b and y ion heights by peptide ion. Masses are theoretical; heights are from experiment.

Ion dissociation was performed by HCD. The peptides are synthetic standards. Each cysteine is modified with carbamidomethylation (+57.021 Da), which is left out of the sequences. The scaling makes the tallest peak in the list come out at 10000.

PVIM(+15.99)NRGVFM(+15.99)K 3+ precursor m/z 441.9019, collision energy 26
147.1128|311 (y1)
197.1284|879 (b2)
294.1482|116 (y2)
310.2125|77 (b3)
364.1996|98 (b6^2)
392.7104|51 (b7^2)
434.2289|140 (y7^2)
441.2166|326 (y3)
442.2446|10000 (b8^2)
457.2479|48 (b4)
507.7466|391 (y8^2)
515.7787|319 (b9^2)
564.2886|3599 (y9^2)
589.2964|179 (b10^2)
597.3065|70 (y5)
613.8228|1582 (y10^2)
883.4818|25 (b8)

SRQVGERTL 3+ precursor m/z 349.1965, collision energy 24
132.1019|199 (y1)
186.6031|628 (b3^2)
233.1496|134 (y2)
236.1373|93 (b4^2)
244.1404|1235 (b2)
264.6481|77 (b5^2)
288.1610|400 (y5^2)
337.6952|136 (y6^2)
372.1990|6191 (b3)
389.2507|1355 (y3)
407.2199|313 (b7^2)
457.7438|448 (b8^2)
471.2674|750 (b4)
479.7751|312 (y8^2)
518.2933|3025 (y4)
528.2889|311 (b5)
575.3148|10000 (y5)
674.3832|260 (y6)

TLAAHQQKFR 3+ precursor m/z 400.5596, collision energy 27
175.1190|3042 (y1)
215.1390|978 (b2)
322.1874|302 (y2)
422.2328|3286 (y6^2)
450.2823|349 (y3)
457.7514|2009 (y7^2)
493.2700|10000 (y8^2)
494.2722|1207 (b5)
549.8120|1533 (y9^2)
578.3409|909 (y4)
706.3995|1289 (y5)
843.4584|312 (y6)

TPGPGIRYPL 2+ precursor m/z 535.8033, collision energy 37
132.1019|283 (y1)
199.1077|1265 (b2)
229.1547|1671 (y2)
256.1292|424 (b3)
392.2180|243 (y3)
408.2423|3982 (y7^2)
436.7531|276 (y8^2)
470.2560|99 (b9^2)
485.2794|1105 (y9^2)
548.3191|875 (y4)
661.4032|925 (y5)
718.4246|4070 (y6)
815.4774|4863 (y7)
872.4988|10000 (y8)
969.5516|877 (y9)

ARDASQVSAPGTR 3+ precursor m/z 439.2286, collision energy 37
175.1190|1826 (y1)
215.6241|2690 (y4^2)
228.1455|186 (b2)
276.1666|147 (y2)
315.1537|127 (b6^2)
333.1881|2087 (y3)
343.1725|742 (b3)
408.2039|119 (b8^2)
414.2096|1600 (b4)
430.2408|10000 (y4)
501.2780|1746 (y5)
571.2834|159 (b12^2)
588.3100|5874 (y6)
629.3002|7861 (b6)
687.3784|941 (y7)
728.3686|885 (b7)
815.4006|565 (b8)
886.4377|144 (b9)

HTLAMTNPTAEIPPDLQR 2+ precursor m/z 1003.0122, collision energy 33
175.1190|709 (y1)
239.1139|5537 (b2)
352.1979|863 (b3)
416.2616|4639 (y3)
423.2350|2317 (b4)
554.2755|893 (b5)
655.3232|982 (b6)
725.3940|10000 (y6)
769.3661|2007 (b7)
838.4781|1643 (y7)
1038.5579|845 (y9)
1236.6583|6997 (y11)
1280.6304|1860 (b12)
1350.7012|850 (y12)
1451.7489|1847 (y13)

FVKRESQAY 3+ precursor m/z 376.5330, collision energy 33
182.0812|10000 (y1)
247.1441|2083 (b2)
253.1183|760 (y2)
374.2110|678 (b6^2)
438.2403|572 (b7^2)
531.3401|252 (b4)
660.3828|335 (b5)
747.4148|559 (b6)
875.4734|569 (b7)

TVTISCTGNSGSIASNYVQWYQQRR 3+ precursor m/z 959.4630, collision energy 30
175.1190|514 (y1)
201.1234|4209 (b2)
294.1722|103 (y4^2)
302.1711|4395 (b3)
375.7039|114 (y5^2)
415.2551|349 (b4)
468.7436|184 (y6^2)
502.2871|341 (b5)
532.7728|214 (y7^2)
582.3071|138 (y8^2)
663.8387|103 (y9^2)
720.8602|190 (y10^2)
764.3762|531 (y11^2)
799.8948|878 (y12^2)
856.4368|649 (y13^2)
899.9528|422 (y14^2)
928.4636|1909 (y15^2)
971.9796|1565 (y16^2)
1021.4619|121 (b10)
1029.0010|1266 (y17^2)
1057.5117|4375 (y18^2)
1108.0356|4048 (y19^2)
1188.0509|3489 (y20^2)
1231.5669|10000 (y21^2)
1288.1090|1957 (y22^2)
1338.6328|2478 (y23^2)

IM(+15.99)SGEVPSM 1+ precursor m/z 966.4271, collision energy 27
237.0903|363 (y2)
261.1267|3870 (b2)
334.1431|6821 (y3)
348.1588|1306 (b3)
405.1802|942 (b4)
433.2115|2322 (y4)
534.2228|7739 (b5)
633.2913|10000 (b6)
706.3076|499 (y7)
730.3440|384 (b7)
817.3760|351 (b8)
853.3430|107 (y8)

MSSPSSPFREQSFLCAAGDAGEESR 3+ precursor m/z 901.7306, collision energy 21
175.1190|1062 (y1)
262.1510|1487 (y2)
561.7277|2720 (y11^2)
577.2576|3044 (y5)
617.7797|920 (b11^2)
618.2697|1499 (y12^2)
648.2947|2273 (y6)
734.8299|3218 (b13^2)
735.3199|1225 (y14^2)
763.3217|2362 (y7)
791.3719|2356 (b14^2)
820.3431|10000 (y8)
821.3498|3423 (b8)
871.3873|2808 (b15^2)
891.3802|7715 (y9)
906.9058|4441 (b16^2)
942.4244|2939 (b17^2)
962.4174|5669 (y10)
970.9351|1515 (b18^2)
1028.4486|1252 (b19^2)
1063.9672|4478 (b20^2)
1063.9817|4478 (y19^2)
1107.4977|1350 (y20^2)
1122.4480|6016 (y11)
1199.5400|2637 (y22^2)
1235.5321|1824 (y12)
1243.0560|1716 (y23^2)
1469.6326|1122 (y14)

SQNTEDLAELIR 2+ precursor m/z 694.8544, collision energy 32
175.1190|2079 (y1)
216.0979|10000 (b2)
288.2030|1175 (y2)
330.1408|1157 (b3)
401.2871|2290 (y3)
431.1885|673 (b4)
530.3297|2355 (y4)
560.2311|110 (b5)
601.3668|4780 (y5)
675.2580|138 (b6)
714.4509|4749 (y6)
788.3421|45 (b7)
829.4778|6055 (y7)
859.3792|47 (b8)
958.5204|5132 (y8)
988.4218|52 (b9)
1059.5681|4619 (y9)
1173.6110|8491 (y10)

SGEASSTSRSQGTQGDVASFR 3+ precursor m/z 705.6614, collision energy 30
145.0608|2404 (b2)
175.1190|698 (y1)
274.1034|4155 (b3)
345.1405|1223 (b4)
409.2194|497 (y3)
480.2565|1556 (y4)
579.3250|1982 (y5)
694.3519|1453 (y6)
704.8500|613 (y13^2)
748.3660|1593 (y14^2)
751.3734|3623 (y7)
798.8899|3069 (y15^2)
842.4059|7861 (y16^2)
863.3854|622 (b9)
879.4319|1429 (y8)
885.9219|10000 (y17^2)
921.4404|6738 (y18^2)